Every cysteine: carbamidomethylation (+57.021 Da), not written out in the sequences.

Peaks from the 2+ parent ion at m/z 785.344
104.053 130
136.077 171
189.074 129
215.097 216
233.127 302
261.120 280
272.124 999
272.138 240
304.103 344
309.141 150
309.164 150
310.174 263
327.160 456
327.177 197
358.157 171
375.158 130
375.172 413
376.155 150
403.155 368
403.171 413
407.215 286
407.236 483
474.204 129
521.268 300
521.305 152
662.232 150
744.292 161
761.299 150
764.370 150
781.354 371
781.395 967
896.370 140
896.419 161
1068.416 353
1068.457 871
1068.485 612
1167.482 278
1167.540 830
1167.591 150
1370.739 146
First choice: VDGMVGDDPYNPYK [0.99]
Mods: none
Monoisotopic mass: 1568.6817 Da
Share of listed intensity explained: 50%
Backbone bonds with an ion: 8 of 13
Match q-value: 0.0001
From protein: Protein-lysine 6-oxidase (LOX, P28300)
Location: 163-176
Taxon: Homo sapiens
Precursor neutral mass: 1568.673 Da
Ion assignments:
310.174 y2+
407.236 y3+
521.268 y4+
781.395 y6+
896.419 y7+
1068.457 y9+
1167.540 y10+
272.124 b3+
403.171 b4+
764.370 y6-NH3+
375.172 a4+
376.155 internal DPY
104.053 immonium M
136.077 immonium Y

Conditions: organism=Homo sapiens. Deep one-shot shotgun proteome profiling of an adult human dermal fibroblast cell line using a two-meter monolithic silica C18 capillary column without prefractionation. Triplicate measurements were merged to build a customised protein database for a project on iPS cells. Proteolysis was carried out with trypsin. Which instrument? TripleTOF 5600.